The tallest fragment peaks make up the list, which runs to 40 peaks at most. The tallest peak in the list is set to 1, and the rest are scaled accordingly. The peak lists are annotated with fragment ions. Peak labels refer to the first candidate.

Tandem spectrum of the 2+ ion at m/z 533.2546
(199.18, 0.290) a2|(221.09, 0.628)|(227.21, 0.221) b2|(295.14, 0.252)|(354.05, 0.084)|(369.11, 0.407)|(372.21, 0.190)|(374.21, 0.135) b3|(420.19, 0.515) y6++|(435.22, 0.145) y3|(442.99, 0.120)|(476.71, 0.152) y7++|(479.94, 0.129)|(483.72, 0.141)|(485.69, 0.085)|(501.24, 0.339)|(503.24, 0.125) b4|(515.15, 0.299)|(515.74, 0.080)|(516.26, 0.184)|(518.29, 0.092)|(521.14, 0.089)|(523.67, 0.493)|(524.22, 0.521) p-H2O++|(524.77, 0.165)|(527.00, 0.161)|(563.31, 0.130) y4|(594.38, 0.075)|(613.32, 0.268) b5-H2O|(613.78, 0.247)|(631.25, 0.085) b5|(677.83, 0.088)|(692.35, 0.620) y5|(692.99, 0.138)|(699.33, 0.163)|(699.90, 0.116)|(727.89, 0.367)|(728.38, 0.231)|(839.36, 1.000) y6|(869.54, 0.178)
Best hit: LLM[Oxidation]EQC[Carbamidomethyl]QK [secure, 99%]
Precursor mass error: -4.5 ppm
Bonds covered: 5 of 7
Taxon: Prymnesium parvum
Neutral mass: 1064.495 Da

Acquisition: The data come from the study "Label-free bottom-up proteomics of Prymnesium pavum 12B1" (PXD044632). The sample was taken from Prymnesium parvum. Conditions of this sample: strain: 12B1; material: lyophilized cell pellet; extract: tryptic peptides (urea/SDS lysate). Enzyme used for proteolysis: trypsin. Mass spectrometer Orbitrap Fusion, fragmentation CID. The fragment scans are low resolution (about ±0.5 m/z).